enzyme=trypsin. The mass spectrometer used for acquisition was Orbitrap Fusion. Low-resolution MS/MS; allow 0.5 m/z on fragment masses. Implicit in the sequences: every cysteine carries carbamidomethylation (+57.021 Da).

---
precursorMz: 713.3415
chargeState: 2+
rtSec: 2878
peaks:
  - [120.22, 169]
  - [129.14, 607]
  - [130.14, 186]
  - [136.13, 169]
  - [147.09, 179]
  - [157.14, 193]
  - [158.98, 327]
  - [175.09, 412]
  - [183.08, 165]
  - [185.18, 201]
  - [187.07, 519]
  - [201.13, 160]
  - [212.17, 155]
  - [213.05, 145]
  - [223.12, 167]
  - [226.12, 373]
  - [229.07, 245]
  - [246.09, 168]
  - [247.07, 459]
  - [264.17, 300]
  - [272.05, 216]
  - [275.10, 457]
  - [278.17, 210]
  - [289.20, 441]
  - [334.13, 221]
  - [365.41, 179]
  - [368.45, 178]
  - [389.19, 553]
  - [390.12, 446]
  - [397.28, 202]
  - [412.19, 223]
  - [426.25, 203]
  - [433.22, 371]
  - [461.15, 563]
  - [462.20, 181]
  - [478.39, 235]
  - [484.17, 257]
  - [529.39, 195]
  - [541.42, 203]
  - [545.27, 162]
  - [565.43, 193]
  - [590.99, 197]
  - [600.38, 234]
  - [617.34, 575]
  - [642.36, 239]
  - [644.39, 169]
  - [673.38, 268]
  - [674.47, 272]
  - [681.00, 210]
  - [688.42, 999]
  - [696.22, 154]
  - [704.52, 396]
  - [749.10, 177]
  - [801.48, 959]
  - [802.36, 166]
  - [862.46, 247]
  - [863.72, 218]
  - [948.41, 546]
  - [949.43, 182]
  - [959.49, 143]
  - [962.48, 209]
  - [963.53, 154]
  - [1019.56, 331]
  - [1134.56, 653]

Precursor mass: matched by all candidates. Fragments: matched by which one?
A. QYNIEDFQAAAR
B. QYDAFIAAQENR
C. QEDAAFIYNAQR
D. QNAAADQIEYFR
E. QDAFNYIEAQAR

Answer: B
Matched b and y ions: 4 for A, 9 for B, 1 for C, 1 for D and 3 for E.

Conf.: 0.99
Labelled peaks:
- y1, 175.09
- y2, 289.20
- y5, 617.34
- y6, 688.42
- y7, 801.48
- y8, 948.41
- y9, 1019.56
- y10, 1134.56
- y1-H2O, 157.14
- b2-NH3, 275.10
- b3-H2O, 389.19
- b4-NH3, 461.15
- b8-H2O, 862.46
- a2, 264.17
- prec-H2O^2, 704.52
- Imm-F, 120.22
- Imm-Y, 136.13
- b4-NH3 M+1, 462.20
- y7 M+1, 802.36
- y8 M+1, 949.43